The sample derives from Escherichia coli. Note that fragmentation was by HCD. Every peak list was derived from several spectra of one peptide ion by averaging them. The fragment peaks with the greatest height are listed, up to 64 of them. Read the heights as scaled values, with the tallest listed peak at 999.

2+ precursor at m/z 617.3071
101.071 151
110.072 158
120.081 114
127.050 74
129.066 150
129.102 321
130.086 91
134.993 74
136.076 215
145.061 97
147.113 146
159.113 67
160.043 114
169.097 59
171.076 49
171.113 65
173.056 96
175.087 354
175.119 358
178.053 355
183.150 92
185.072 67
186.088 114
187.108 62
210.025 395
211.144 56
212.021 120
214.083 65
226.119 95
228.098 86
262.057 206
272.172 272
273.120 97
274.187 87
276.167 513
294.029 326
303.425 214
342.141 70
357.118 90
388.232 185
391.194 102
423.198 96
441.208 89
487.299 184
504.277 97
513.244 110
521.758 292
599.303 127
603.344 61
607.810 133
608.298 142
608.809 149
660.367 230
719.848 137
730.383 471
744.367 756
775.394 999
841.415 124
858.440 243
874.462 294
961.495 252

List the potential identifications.
GAGSSVN(deam)GVIDTR, 99%

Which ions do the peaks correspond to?
775.39,y7
276.17,y2
175.12,y1
874.46,y8
961.50,y9
660.37,y6
101.07,a2
129.07,b2
608.81,prec-H2O++ M+1
608.30,prec-H2O++
186.09,b3
391.19,y3
504.28,y4
273.12,b4
441.21,b6-H2O
342.14,b5-H2O
603.34,y5

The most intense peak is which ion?
Assignment for m/z 775.394: y7, i.e. the last 7 residues (NGVIDTR), charge 1+.